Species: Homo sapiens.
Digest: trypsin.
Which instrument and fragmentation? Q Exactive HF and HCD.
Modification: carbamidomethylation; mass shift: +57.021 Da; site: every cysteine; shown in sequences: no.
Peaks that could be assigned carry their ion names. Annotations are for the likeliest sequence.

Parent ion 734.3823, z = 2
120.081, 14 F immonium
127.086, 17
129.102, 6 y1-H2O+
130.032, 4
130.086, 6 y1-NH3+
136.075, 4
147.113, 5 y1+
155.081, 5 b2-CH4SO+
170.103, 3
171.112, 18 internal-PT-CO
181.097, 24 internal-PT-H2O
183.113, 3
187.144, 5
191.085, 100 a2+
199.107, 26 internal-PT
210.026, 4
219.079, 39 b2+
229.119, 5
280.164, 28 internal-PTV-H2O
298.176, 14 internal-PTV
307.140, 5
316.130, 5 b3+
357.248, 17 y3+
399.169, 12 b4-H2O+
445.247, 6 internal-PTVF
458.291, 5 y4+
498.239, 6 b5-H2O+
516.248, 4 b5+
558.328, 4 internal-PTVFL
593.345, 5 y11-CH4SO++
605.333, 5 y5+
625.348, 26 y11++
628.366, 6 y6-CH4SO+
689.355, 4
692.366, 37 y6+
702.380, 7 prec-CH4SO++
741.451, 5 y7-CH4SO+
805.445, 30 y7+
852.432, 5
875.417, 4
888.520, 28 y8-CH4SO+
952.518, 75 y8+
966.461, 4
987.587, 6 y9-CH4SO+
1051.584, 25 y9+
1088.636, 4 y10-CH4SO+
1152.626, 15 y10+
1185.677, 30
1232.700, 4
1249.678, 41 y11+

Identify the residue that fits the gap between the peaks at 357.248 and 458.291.
A gap of 101.043 fits threonine (T), residue mass 101.048.

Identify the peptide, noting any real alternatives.
M[Oxidation]APTVFLSM[Oxidation]TPLK, 0.99